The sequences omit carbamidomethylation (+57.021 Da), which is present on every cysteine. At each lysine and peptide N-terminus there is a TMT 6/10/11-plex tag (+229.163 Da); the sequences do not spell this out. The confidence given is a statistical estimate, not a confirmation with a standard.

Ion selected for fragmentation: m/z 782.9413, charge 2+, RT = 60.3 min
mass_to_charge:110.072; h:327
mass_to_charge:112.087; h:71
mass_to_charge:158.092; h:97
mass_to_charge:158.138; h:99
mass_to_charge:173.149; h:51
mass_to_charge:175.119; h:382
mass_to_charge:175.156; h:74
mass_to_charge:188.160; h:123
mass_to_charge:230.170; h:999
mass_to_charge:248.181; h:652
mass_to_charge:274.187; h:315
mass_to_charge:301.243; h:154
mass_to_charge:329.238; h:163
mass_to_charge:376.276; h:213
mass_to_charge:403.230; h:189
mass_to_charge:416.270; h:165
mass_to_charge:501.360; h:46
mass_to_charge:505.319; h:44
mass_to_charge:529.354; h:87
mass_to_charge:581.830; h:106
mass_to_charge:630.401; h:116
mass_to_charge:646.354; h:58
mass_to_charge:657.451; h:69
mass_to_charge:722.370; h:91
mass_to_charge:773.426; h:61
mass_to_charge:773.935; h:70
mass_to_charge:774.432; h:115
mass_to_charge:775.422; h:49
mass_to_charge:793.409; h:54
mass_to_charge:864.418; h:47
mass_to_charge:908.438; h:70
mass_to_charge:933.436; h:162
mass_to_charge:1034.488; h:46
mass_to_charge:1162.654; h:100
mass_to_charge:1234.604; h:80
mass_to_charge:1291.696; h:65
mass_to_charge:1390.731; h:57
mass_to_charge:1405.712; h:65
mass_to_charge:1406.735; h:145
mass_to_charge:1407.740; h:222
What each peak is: 175.119 -> y1+ +R, 274.187 -> y2+ +V, 403.230 -> y3+ +E, 1162.654 -> b6+, 581.830 -> b6++, 1291.696 -> b7+ +E, 646.354 -> b7++, 158.092 -> y1-NH3+, 773.935 -> precursor-H2O++, 774.432 -> precursor-NH3++, 112.087 -> R-NH3 immonium, 230.170 -> cleaved tag
What it could be:
#1 KMELSDEVR	good, 90%
Mods: only the fixed ones
Elemental formula: C61[13C]8H119N15[15N]2O21S
Monoisotopic mass: 1563.8696 Da
Error: -1.0 ppm
Share of listed intensity explained: 42%
Bonds covered: 3 of 8
Order taken from the database: K1-D6

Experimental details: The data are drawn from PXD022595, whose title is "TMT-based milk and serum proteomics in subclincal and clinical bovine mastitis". Organism(s): Bos taurus. Experimental condition: material: serum. Peptides were generated by digestion with trypsin. Note that the instrument was Q Exactive.